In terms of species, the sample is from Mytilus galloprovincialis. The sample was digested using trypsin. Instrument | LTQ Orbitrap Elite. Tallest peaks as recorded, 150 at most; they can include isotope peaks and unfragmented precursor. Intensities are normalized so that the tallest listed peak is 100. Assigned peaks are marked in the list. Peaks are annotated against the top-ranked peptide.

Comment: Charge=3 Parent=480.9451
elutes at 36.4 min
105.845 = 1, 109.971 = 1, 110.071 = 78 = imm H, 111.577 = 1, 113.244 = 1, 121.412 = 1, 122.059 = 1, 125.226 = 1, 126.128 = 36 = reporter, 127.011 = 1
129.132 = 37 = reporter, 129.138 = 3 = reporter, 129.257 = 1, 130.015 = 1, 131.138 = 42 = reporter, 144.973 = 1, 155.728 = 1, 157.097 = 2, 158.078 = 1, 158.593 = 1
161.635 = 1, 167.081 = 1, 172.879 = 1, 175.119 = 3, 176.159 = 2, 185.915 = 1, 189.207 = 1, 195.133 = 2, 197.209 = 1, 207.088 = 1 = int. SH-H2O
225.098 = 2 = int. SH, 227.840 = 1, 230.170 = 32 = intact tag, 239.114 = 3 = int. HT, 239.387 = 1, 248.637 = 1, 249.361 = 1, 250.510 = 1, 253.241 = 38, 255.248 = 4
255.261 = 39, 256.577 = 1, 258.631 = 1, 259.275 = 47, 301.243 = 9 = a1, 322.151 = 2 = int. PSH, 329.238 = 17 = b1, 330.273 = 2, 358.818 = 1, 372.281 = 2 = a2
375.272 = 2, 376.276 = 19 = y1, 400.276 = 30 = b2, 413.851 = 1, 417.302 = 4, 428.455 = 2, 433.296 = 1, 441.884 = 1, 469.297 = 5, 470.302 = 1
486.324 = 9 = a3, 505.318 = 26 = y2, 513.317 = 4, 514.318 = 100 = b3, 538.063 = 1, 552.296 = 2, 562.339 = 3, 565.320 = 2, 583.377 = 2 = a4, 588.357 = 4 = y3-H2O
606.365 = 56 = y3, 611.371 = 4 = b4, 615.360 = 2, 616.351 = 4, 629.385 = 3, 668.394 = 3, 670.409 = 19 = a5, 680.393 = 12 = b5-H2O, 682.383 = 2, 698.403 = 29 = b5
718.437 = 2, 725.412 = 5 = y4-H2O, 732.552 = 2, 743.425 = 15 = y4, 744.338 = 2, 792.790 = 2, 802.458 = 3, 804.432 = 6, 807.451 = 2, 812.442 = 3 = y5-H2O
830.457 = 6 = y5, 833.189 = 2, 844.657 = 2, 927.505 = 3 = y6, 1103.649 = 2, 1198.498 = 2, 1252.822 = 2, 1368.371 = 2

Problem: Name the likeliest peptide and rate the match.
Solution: [TMT6plex]-VANPSHTEK[TMT6plex]
Match confidence: very strong
Could also be: -